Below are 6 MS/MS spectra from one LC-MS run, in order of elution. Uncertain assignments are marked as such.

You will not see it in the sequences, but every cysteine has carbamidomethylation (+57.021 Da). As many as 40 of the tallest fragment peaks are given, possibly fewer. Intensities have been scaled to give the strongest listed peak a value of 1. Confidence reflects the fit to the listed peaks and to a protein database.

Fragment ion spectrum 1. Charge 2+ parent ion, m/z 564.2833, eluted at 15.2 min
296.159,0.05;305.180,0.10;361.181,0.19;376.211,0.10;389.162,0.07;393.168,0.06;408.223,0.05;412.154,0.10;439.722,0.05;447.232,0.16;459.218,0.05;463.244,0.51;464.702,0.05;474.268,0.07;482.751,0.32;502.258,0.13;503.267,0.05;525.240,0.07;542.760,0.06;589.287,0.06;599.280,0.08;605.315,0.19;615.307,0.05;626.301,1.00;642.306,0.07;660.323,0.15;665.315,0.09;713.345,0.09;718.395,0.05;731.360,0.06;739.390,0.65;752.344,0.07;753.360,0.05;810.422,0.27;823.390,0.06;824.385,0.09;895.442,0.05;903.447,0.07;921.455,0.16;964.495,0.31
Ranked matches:
1. YAT[Dehydrated]ALYSAASK 90%
Modified residues: dehydration on T3 | Precursor error: -12.3 ppm | Explained intensity: 66%
Annotated peaks: 305.180 is y3, 376.211 is y4, 393.168 is internal YSAA, 447.232 is y9++, 463.244 is y5, 474.268 is a5, 482.751 is y10++, 502.258 is b5, 626.301 is y6, 665.315 is b6, 739.390 is y7, 752.344 is b7, 810.422 is y8, 823.390 is b8, 964.495 is y10

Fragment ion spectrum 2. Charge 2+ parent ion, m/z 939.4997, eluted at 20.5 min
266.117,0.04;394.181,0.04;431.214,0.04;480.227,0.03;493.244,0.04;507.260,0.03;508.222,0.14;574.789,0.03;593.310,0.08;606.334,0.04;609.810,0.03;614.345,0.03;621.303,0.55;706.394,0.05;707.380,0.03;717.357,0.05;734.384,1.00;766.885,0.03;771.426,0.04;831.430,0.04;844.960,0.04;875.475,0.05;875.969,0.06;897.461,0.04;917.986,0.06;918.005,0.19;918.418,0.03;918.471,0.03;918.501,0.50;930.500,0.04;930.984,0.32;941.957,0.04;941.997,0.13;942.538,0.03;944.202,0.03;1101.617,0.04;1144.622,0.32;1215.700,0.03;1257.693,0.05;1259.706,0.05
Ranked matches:
1. GAHQNIIPASTGAAKAVTK[Carbamyl] 40%
Annotated peaks: 266.117 is b3, 394.181 is b4, 480.227 is a5, 493.244 is internal HQNI, 508.222 is b5, 593.310 is a6, 609.810 is b13++, 621.303 is b6, 706.394 is a7, 717.357 is b7-NH3, 734.384 is b7, 771.426 is y8-NH3, 831.430 is b8, 844.960 is b18++, 875.475 is y17++, 930.500 is precursor-H2O++, 930.984 is precursor-NH3++, 1144.622 is y12, 1257.693 is y13

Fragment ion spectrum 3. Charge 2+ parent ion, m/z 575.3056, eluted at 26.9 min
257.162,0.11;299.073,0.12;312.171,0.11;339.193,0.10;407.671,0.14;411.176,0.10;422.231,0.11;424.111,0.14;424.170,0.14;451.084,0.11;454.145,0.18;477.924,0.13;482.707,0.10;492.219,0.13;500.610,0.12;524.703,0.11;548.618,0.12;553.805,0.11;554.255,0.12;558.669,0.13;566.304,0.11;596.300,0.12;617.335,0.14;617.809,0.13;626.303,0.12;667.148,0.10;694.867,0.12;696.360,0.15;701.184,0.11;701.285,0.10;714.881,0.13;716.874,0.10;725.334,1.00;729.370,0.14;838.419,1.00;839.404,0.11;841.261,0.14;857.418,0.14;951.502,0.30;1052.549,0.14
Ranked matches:
1. PTIISESFQK 75%
Annotated peaks: 257.162 is y2-H2O, 566.304 is precursor-H2O++, 725.334 is y6, 838.419 is y7, 951.502 is y8, 1052.549 is y9

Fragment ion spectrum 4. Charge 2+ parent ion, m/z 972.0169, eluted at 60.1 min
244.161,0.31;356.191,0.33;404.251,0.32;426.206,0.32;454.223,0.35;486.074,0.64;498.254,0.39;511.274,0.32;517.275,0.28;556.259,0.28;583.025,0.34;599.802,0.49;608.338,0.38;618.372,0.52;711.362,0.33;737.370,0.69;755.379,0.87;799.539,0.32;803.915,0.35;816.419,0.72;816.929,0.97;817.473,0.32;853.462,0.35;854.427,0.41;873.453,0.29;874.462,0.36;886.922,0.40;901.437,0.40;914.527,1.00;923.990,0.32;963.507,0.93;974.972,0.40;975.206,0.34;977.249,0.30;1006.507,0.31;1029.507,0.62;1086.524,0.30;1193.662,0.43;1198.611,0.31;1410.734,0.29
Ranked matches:
1. PTLGFTHFQPAQLTTVGK 60%
Annotated peaks: 404.251 is y4, 618.372 is y6, 711.362 is b13-NH3++, 816.419 is y15++, 817.473 is y8, 873.453 is a8, 901.437 is b8, 914.527 is y9, 963.507 is precursor-NH3++, 1029.507 is b9, 1410.734 is y13-NH3

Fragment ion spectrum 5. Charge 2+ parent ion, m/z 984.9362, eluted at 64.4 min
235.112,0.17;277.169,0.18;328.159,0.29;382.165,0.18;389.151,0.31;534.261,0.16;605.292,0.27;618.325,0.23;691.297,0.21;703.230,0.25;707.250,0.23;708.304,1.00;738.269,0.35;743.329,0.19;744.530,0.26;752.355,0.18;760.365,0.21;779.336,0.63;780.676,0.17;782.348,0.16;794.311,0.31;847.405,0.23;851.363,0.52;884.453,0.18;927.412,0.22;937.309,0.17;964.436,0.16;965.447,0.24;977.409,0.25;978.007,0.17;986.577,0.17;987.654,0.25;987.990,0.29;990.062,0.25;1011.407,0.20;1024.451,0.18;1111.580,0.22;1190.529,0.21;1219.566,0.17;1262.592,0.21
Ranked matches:
1. HPYFYAPELLYY[Phospho]ANK 40%
2. HPYFYAPELLY[Phospho]YANK 35%
Same sequence; the site is what is uncertain.
Annotated peaks under the best match: 235.112 is b2, 708.304 is b5, 738.269 is y5, 779.336 is b6, 851.363 is y6, 964.436 is y7, 1190.529 is y9

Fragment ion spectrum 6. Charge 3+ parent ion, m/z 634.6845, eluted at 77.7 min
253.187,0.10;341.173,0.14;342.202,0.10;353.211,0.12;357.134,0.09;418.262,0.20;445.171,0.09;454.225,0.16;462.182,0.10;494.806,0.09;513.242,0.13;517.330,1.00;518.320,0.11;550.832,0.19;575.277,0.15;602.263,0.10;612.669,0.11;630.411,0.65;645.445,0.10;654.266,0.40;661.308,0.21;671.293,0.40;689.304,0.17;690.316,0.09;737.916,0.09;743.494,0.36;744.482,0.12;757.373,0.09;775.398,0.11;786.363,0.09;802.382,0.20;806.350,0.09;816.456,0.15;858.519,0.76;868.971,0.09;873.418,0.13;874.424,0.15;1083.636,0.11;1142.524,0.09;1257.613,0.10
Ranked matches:
1. INASTDSLAK[Carbamyl]DLIVSALK 40%
Annotated peaks: 418.262 is y4, 517.330 is y5, 550.832 is y10++, 630.411 is y6, 661.308 is a7, 671.293 is b7-H2O, 689.304 is b7, 743.494 is y7, 802.382 is b8, 858.519 is y8, 873.418 is b9, 1083.636 is y10-NH3, 1142.524 is b11-NH3

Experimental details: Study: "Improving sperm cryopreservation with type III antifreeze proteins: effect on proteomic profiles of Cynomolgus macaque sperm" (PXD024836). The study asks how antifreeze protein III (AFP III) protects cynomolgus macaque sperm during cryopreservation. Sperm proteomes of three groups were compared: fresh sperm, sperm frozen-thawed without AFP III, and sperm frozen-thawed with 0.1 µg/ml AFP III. Sample conditions: organism: Macaca fascicularis; material: sperm. Proteins were cut into peptides with trypsin. Source instrument: timsTOF Pro.